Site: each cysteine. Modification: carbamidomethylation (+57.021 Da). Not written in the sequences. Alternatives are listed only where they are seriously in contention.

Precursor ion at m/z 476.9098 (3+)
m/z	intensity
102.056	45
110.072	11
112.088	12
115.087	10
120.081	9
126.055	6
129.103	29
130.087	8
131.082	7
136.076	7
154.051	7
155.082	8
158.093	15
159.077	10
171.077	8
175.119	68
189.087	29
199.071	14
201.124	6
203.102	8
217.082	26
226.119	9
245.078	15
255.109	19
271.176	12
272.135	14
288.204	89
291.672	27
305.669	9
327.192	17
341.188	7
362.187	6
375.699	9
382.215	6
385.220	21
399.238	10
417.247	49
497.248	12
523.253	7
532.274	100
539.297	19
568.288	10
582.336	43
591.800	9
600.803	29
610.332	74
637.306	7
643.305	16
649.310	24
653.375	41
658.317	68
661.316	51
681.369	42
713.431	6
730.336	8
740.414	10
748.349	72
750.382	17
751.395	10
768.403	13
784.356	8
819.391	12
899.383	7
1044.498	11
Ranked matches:
  IDRPGAASEDELR 99%
Modified residues: none
Formula: C58H97N19O23
Error: +5.0 ppm
Share of listed intensity explained: 80%
Bonds covered: 11 of 12
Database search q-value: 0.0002
What each peak is:
175.119	y1
288.204	y2
417.247	y3
532.274	y4
661.316	y5
748.349	y6
819.391	y7
1044.498	y10
600.803	y11 2+
658.317	y12 2+
385.220	b3
539.297	b5
610.332	b6
305.669	b6 2+
681.369	b7
341.188	b7 2+
768.403	b8
158.093	y1-NH3
271.176	y2-NH3
399.238	y3-H2O
643.305	y5-H2O
730.336	y6-H2O
591.800	y11-H2O 2+
649.310	y12-H2O 2+
375.699	b8-H2O 2+
201.124	a2
582.336	a6
653.375	a7
131.082	AS-CO internal
155.082	PG internal
159.077	AS internal
189.087	SE-CO internal
199.071	SE-H2O internal
217.082	SE internal
226.119	PGA internal
245.078	ED internal
272.135	DR internal
102.056	E immonium
112.088	R-NH3 immonium

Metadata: Enzyme used for proteolysis: trypsin. For these measurements the instrument was Q Exactive HF.